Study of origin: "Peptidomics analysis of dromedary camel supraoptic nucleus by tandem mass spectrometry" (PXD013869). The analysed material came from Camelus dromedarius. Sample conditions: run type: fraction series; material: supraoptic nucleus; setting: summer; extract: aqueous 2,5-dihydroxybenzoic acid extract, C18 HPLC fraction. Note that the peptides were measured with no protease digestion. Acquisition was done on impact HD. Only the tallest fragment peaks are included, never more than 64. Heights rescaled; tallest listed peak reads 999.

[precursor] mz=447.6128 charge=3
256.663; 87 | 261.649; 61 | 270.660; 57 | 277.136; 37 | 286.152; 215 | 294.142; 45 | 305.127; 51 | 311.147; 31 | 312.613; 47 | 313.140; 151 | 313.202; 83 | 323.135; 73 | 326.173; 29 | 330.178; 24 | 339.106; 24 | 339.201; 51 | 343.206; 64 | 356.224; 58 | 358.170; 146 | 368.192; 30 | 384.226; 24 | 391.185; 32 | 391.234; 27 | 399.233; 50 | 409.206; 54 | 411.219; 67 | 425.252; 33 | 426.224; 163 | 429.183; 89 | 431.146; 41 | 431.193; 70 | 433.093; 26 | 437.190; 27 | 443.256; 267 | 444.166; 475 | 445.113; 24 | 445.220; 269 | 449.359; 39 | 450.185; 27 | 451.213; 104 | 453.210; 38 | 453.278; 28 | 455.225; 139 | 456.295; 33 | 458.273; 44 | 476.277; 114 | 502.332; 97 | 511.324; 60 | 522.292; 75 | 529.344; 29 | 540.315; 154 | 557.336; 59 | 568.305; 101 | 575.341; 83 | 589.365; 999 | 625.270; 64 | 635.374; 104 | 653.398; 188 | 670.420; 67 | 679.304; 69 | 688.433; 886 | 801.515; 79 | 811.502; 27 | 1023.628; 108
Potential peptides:
1. LKNSPLVSRLTL [high, 99%]
Chemical formula: C60H109N17O17
Calculated monoisotopic mass: 1339.8187 Da
Share of listed intensity explained: 45%
Bonds covered: 6 of 11
From protein: Malate dehydrogenase (Cadr_000023726, A0A5N4CXG3)
Protein's organism: Camelus dromedarius
Peak assignments: 502.332 (y4), 589.365 (y5), 688.433 (y6), 801.515 (y7), 356.224 (b3), 443.256 (b4), 540.315 (b5), 270.660 (b5 2+), 653.398 (b6), 670.420 (y6-H2O), 339.201 (b3-NH3), 425.252 (b4-H2O), 330.178 (int. KNS), 343.206 (int. VSR), 456.295 (int. LVSR), 458.273 (int. SRLT)